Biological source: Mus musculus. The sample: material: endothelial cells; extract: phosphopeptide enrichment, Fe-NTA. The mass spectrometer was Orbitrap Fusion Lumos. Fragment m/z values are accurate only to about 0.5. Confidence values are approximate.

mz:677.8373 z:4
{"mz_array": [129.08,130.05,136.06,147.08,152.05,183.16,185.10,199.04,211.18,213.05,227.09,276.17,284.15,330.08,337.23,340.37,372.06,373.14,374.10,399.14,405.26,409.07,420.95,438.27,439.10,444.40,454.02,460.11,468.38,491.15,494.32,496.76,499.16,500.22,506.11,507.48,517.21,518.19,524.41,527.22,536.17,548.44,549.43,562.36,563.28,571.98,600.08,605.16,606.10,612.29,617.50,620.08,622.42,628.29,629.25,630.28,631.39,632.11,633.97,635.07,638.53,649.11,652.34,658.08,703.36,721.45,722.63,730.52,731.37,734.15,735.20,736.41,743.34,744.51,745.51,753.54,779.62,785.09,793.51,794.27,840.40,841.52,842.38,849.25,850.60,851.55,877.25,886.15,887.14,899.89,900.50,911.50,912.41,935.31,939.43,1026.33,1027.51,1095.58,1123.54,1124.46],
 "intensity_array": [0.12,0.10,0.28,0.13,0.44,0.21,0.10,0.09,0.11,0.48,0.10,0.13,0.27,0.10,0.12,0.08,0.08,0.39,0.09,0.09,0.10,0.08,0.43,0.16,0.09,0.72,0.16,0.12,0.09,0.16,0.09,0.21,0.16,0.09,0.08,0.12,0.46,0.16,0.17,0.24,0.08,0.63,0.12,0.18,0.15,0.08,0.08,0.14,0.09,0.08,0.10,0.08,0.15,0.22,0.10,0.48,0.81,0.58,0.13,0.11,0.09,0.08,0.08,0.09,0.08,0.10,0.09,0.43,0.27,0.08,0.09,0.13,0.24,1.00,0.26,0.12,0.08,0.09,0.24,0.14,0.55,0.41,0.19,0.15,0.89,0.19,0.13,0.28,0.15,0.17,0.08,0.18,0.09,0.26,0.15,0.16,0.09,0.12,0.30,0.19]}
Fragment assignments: 147.08 (y1+); 276.17 (y2+); 373.14 (y3+); 460.11 (y4+); 517.21 (y5+); 630.28 (y6+); 743.34 (y7+); 840.40 (y8+); 420.95 (y8++); 911.50 (y9+); 1123.54 (y11+); 399.14 (b3+); 527.22 (b4+); 628.29 (b5+); 1095.58 (b9+); 548.44 (b9++); 793.51 (b13++); 612.29 (y6-H2O+); 631.39 (b11-H3PO4++); 744.51 (b13-H3PO4++); 850.60 (b15-H3PO4++); 129.08 (a1+ or y1-H2O+); 374.10 (y3+ isotope); 518.19 (y5+ isotope); 629.25 (b5+ isotope); 912.41 (y9+ isotope); 1124.46 (y11+ isotope)
Sequence: RLEQTPVRDPS(ph)PEPDAPLLGSPEK
Probability correct: 0.95
Could also be: nothing close
Modifications: phosphorylation on S11
Theoretical neutral mass: 2707.3218 Da
Mass error: -0.6 ppm
Intensity explained: 42%
Backbone bonds with an ion: 14 of 23
Organism: Mus musculus
Observed mass: 2707.320 Da